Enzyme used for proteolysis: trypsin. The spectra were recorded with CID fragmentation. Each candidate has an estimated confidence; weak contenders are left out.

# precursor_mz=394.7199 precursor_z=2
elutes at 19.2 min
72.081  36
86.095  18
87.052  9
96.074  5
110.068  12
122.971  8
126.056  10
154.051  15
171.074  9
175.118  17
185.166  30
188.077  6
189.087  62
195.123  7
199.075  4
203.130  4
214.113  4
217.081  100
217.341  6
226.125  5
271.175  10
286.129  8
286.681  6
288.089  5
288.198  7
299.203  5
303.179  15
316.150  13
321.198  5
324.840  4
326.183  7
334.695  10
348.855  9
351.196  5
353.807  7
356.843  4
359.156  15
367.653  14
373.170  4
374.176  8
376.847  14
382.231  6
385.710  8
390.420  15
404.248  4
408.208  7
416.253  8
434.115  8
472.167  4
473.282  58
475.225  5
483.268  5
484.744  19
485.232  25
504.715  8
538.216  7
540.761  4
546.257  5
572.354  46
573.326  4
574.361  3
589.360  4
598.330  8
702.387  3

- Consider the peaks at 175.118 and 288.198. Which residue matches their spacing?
  The interval measures 113.080 and matches leucine or isoleucine (L/I), residue mass 113.084.

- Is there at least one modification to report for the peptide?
  None to report.

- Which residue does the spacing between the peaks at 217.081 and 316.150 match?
  Gap of 99.069 observed, consistent with residue mass 99.068 for valine (V).

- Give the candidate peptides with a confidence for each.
  SEVGGALR (99%)

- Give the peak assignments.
  175.12 -> y1 | 288.20 -> y2 | 473.28 -> y5 | 572.35 -> y6 | 286.68 -> y6 2+ | 351.20 -> y7 2+ | 217.08 -> b2 | 316.15 -> b3 | 373.17 -> b4 | 271.18 -> y2-NH3 | 199.08 -> b2-H2O | 189.09 -> a2 | 385.71 -> prec-H2O 2+ | 72.08 -> imm. V | 86.10 -> imm. L/I

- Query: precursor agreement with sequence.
  The expected m/z is 394.7167, making the error +8.1 ppm.

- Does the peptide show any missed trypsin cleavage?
  No site was missed.